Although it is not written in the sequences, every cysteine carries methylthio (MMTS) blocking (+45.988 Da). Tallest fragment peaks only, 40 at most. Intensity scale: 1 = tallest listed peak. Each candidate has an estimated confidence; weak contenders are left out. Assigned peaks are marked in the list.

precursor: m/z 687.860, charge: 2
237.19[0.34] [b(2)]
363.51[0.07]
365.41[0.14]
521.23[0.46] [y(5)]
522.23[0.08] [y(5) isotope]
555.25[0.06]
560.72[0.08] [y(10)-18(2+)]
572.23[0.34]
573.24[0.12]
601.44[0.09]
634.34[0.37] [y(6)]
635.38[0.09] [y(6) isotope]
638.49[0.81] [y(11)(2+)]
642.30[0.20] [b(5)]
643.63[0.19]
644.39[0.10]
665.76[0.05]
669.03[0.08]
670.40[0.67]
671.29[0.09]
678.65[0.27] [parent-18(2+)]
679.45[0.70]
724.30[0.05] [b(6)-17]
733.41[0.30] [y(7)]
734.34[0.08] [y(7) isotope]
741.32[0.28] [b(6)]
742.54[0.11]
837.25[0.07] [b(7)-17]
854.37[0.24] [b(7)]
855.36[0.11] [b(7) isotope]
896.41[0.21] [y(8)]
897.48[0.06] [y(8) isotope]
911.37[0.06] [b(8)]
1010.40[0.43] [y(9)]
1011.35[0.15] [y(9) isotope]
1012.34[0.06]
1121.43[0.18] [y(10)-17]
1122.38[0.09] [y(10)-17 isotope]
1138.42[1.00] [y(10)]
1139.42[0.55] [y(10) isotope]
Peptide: VHQNYVIGTSTR
Certainty: confident, 99%
Elemental formula: C59H95N19O19
Intensity explained: 70%
Backbone bonds with an ion: 8 of 11
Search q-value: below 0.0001
Organism: Bemisia tabaci

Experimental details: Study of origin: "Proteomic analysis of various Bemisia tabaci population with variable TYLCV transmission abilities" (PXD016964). The specimen is from Bemisia tabaci. Whole-body proteomes of nine laboratory-reared whitefly populations from two cryptic species (MEAM1 and MED) differing in their ability to transmit Tomato yellow leaf curl virus were compared. The aim was to find insect and bacterial symbiont proteins associated with efficient virus transmission, with three biological and three technical replicates per population. Experimental condition: material: whole adult insects; medium: cotton seedlings. Enzyme used for proteolysis: trypsin. Instrument = LTQ Orbitrap Velos. Low-resolution MS/MS; allow 0.5 m/z on fragment masses.